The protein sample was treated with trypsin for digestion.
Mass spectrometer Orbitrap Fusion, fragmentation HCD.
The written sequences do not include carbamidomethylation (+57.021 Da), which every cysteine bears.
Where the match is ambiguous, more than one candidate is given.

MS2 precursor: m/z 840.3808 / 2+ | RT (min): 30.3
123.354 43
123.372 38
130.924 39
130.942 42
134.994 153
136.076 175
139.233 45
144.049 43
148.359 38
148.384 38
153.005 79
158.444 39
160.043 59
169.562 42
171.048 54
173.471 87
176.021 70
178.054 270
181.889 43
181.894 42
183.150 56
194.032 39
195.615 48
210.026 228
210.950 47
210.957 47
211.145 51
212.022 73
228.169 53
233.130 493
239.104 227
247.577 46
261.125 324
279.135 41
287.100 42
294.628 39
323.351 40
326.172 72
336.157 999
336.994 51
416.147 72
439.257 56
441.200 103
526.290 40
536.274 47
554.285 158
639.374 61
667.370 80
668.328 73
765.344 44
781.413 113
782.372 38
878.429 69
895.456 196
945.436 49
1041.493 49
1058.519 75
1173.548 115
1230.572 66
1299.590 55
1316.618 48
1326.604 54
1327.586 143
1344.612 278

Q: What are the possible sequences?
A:
#1 LPLDDLNNYDGNPYG (prob. 0.99)

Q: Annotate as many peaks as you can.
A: 336.157 is y3 | 233.130 is internal PY-CO | 261.125 is internal PY | 1344.612 is b12 | 239.104 is y2 | 895.456 is b8 | 136.076 is Y immonium | 554.285 is b5 | 1327.586 is b12-NH3 | 1173.548 is b10 | 781.413 is b7 | 441.200 is internal PLDD | 667.370 is b6 | 1058.519 is b9 | 668.328 is internal PLDDLN | 326.172 is internal PLD | 878.429 is b8-NH3 | 1230.572 is b11 | 639.374 is a6 | 439.257 is b4 | 183.150 is a2 | 1326.604 is b12-H2O | 211.145 is b2 | 1041.493 is b9-NH3 | 1316.618 is a12 | 536.274 is b5-H2O | 287.100 is internal DGN | 526.290 is a5

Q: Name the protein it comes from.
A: Hydrazine synthase subunit beta (kuste2859, Q1Q0T4, Kuenenia stuttgartiensis), residues 278 to 292; number of other genes with the same peptide: 2.

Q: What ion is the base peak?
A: What appears at m/z 336.157 is y3, namely the last 3 residues (PYG), charge 1+.